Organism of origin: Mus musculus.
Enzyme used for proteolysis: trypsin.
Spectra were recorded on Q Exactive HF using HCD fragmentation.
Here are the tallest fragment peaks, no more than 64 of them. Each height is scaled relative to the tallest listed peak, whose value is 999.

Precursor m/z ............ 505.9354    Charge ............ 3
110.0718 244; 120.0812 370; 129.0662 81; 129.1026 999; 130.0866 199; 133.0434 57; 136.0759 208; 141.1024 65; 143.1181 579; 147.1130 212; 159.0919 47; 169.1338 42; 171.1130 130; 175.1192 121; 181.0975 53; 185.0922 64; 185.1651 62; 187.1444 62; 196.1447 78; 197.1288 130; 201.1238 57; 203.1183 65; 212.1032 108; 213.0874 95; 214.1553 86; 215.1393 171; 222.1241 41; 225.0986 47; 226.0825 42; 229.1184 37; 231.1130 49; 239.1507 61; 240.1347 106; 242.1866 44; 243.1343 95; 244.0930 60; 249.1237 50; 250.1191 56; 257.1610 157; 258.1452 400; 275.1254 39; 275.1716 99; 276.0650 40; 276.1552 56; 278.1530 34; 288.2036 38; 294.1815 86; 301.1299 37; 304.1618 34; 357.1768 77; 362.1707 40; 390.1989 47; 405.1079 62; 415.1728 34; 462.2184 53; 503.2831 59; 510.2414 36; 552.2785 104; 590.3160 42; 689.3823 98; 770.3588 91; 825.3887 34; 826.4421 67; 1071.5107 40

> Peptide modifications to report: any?
Negative.

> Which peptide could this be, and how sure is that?
AVLENYHSVLDQK (almost certain, 98%)

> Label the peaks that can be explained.
110.07 = imm(H), 129.10 = y1-H2O, 130.09 = y1-NH3, 136.08 = imm(Y), 143.12 = a2, 147.11 = y1, 171.11 = b2, 257.16 = y2-H2O, 258.15 = y2-NH3, 275.17 = y2, 357.18 = internal LEN, 390.20 = y3, 415.17 = internal NYH, 503.28 = y4, 552.28 = y9++, 689.38 = y6, 826.44 = y7

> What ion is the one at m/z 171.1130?
m/z: 171.1130 | Ion: b2 | Description: the first 2 residues (AV), charge 1+